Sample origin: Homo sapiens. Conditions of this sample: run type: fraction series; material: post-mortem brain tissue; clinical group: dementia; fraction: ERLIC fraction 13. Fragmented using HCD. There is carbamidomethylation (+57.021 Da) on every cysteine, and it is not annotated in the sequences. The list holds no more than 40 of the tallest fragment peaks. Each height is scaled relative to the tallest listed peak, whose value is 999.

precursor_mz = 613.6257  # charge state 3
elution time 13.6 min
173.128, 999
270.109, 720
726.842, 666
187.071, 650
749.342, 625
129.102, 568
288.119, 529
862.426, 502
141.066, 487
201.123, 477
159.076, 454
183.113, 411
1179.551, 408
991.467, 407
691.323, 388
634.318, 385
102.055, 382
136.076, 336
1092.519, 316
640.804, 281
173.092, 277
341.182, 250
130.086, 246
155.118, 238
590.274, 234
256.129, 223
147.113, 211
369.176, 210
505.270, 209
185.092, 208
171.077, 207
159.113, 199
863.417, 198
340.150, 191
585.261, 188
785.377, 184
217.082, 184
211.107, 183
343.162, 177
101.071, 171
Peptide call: ADTVATTSTELDESRDK
Conf.: 0.99
Modified residues: none; Chemical formula: C73H123N21O34; Matched intensity: 76%; Bond coverage: 13 of 16; Protein's organism: Homo sapiens; Neutral mass: 1837.855 Da
Annotated peaks:
E immonium	102.055
y1-H2O	129.102
y1-NH3	130.086
y1	147.113
a2	159.076
int AT	173.092
int TV-CO	173.128
int TV-H2O	183.113
b2	187.071
int TV	201.123
int DT	217.082
b3-H2O	270.109
b3	288.119
b4-H2O	369.176
y4	505.270
y10++	590.274
y5	634.318
y11++	640.804
y12++	691.323
y13++	726.842
y6	749.342
y7	862.426
y8	991.467
y9	1092.519
y10	1179.551